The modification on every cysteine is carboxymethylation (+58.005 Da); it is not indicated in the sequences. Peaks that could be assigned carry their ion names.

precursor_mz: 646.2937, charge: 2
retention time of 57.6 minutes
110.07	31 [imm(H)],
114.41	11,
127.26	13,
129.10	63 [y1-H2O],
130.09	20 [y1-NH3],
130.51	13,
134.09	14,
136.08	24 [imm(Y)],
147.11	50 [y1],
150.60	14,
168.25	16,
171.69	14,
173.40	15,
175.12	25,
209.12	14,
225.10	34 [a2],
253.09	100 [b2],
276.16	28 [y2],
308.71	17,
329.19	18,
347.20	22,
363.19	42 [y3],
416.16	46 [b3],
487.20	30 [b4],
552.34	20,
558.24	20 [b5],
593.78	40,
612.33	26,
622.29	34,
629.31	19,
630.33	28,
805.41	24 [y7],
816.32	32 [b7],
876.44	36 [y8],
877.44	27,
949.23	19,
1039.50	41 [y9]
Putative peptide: [Formyl]-SHYAAEEISEK 0.75; S[Formyl]HYAAEEISEK 0.15
These differ only in where the modification sits.
Neutral mass: 1290.573 Da

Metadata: Origin (species): Homo sapiens. Sample details: material: immortalized podocytes, streptavidin pulldown; treatment: BioID bait Rac1; genotype: wild type. For digestion, trypsin was used. Instrument: Orbitrap Fusion.